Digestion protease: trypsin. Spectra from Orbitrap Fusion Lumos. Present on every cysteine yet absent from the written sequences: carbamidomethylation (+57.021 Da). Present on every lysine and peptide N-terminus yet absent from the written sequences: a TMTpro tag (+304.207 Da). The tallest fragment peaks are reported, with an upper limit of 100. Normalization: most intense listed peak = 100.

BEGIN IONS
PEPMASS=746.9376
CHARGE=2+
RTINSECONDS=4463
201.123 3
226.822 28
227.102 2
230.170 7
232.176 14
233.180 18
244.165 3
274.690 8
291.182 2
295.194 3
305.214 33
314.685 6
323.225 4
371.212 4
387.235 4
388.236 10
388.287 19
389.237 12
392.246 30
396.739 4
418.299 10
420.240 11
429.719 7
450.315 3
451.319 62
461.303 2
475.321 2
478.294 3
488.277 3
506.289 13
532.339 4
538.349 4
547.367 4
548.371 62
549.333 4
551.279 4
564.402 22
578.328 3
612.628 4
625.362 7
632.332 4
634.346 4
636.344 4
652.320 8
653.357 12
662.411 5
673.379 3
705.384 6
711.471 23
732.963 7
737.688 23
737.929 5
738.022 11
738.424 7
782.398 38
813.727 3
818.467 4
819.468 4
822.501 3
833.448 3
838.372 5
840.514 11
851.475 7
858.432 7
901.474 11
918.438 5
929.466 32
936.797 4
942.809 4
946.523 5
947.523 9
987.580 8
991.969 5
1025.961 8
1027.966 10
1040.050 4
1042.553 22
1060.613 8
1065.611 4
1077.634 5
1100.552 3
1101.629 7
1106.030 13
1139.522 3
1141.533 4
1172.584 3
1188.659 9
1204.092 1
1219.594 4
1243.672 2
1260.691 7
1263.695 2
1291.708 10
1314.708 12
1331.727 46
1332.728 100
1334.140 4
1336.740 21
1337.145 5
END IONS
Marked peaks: y1 451.32, b4 782.40, cleaved tag 305.21, b5 929.47, b1 392.25, y3 711.47, b6 1042.55, y2 564.40, b2 506.29, b3 653.36, y4 840.51, a5 901.47, y5 987.58, a3 625.36, y6 1101.63, precursor-NH3²⁺ 738.42, precursor-H2O²⁺ 737.93, y4-H2O 822.50, b2-H2O 488.28, a2 478.29
Possible identities:
1. SNFEFLK 99%
Mods: only the fixed ones; Calculated mass: 1491.8583 Da; Precursor error: +1.6 ppm; Explained intensity: 33%; Cleavages seen: 6 of 6; Observed mass: 1491.861 Da